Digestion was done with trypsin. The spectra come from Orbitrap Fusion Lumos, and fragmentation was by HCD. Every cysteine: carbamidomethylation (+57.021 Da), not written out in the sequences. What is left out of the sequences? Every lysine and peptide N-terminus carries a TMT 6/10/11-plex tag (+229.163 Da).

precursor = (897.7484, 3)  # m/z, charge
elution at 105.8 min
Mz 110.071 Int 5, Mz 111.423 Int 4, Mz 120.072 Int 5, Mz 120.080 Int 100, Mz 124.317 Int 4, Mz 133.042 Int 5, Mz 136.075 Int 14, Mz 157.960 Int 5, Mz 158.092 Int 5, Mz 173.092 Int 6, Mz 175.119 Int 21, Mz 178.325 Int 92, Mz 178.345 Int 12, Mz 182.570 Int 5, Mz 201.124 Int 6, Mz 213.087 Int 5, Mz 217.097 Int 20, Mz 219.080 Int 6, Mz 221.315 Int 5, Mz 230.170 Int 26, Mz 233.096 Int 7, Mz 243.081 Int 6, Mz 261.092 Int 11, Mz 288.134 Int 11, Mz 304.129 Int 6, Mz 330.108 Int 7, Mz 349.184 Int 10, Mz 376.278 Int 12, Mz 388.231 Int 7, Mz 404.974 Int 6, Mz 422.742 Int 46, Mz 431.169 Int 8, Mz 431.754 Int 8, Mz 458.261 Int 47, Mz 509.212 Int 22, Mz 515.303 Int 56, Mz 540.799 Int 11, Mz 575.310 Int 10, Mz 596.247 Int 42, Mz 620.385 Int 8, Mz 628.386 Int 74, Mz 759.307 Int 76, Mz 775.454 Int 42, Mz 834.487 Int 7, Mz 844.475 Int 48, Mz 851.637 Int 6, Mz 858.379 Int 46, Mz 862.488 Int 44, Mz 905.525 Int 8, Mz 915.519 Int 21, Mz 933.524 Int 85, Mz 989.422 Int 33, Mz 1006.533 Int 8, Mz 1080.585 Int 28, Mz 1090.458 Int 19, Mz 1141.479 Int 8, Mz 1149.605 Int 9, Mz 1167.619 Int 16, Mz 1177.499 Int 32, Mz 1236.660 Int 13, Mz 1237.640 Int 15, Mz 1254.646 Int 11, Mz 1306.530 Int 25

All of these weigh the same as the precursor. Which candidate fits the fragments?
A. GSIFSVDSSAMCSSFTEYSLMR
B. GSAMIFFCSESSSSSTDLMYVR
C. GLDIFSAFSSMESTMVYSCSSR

The peptide is GLDIFSAFSSMESTMVYSCSSR (C).

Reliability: confident, 99%
Peaks accounted for:
120.080 → imm F
933.524 → b7
759.307 → y6
628.386 → b4
515.303 → b3
844.475 → b6-H2O
858.379 → y7
862.488 → b6
596.247 → y5
775.454 → b5
989.422 → y8
1177.499 → y10
1080.585 → b8
230.170 → intact tag
1306.530 → y11
509.212 → y4
915.519 → b7-H2O
175.119 → y1
1090.458 → y9
1167.619 → b9
136.075 → imm Y
1236.660 → b10-H2O
1254.646 → b10
261.092 → internal-ME
349.184 → y3
1149.605 → b9-H2O
905.525 → a7
834.487 → a6
233.096 → internal-TM
219.080 → internal-SM
243.081 → internal-ME-H2O
158.092 → y1-NH3
133.042 → imm C(cam)